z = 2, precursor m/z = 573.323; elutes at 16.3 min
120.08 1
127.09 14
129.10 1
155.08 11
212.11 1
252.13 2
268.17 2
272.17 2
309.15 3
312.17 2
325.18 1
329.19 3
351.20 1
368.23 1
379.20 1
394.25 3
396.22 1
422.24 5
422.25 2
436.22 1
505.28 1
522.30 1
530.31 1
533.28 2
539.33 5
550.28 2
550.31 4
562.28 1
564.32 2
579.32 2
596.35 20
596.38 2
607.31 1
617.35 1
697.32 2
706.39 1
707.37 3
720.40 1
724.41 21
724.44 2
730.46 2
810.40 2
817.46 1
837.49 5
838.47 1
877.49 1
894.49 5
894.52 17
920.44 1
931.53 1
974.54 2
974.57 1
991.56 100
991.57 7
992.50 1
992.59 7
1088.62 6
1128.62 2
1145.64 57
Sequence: GPPGLQGPLGPR
Confidence: 99%
Modifications: none
Elemental formula: C51H84N16O14
Calculated mass: 1144.6353 Da
Matched intensity: 57%
Bond coverage: 9 of 11
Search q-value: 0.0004
From protein: Fibrillar collagen NC1 domain-containing protein (TASK_LOCUS3985, A0A158R7J9)
Measured neutral mass: 1144.631 Da
Order not fixed by the main ion series: P8-L9, P11-R12
What each peak is:
120.08 1 unknown
127.09 14 a2+
129.10 1 unknown
155.08 11 b2+
212.11 1 unknown
252.13 2 b3+
268.17 2 PGL internal
272.17 2 y2+
309.15 3 b4+
312.17 2 y3-NH3+
325.18 1 GPLG internal
329.19 3 y3+
351.20 1 unknown
368.23 1 unknown
379.20 1 unknown
394.25 3 a5+
396.22 1 PGLQ internal
422.24 5 b5+
422.25 2 unknown
436.22 1 unknown
505.28 1 unknown
522.30 1 y5-NH3+
530.31 1 unknown
533.28 2 b6-NH3+
539.33 5 y5+
550.28 2 unknown
550.31 4 b6+
562.28 1 unknown
564.32 2 p-H2O++
579.32 2 y6-NH3+
596.35 20 y6+
596.38 2 unknown
607.31 1 unknown
617.35 1 unknown
697.32 2 unknown
706.39 1 unknown
707.37 3 y7-NH3+
720.40 1 unknown
724.41 21 y7+
724.44 2 unknown
730.46 2 unknown
810.40 2 unknown
817.46 1 b9+
837.49 5 y8+
838.47 1 unknown
877.49 1 y9-NH3+
894.49 5 unknown
894.52 17 y9+
920.44 1 unknown
931.53 1 unknown
974.54 2 y10-NH3+
974.57 1 unknown
991.56 100 unknown
991.57 7 y10+
992.50 1 unknown
992.59 7 unknown
1088.62 6 y11+
1128.62 2 unknown
1145.64 57 p+

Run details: Sample species: Taenia hydatigena. Digestion was done with trypsin. The mass spectrometer used for acquisition was TripleTOF 5600.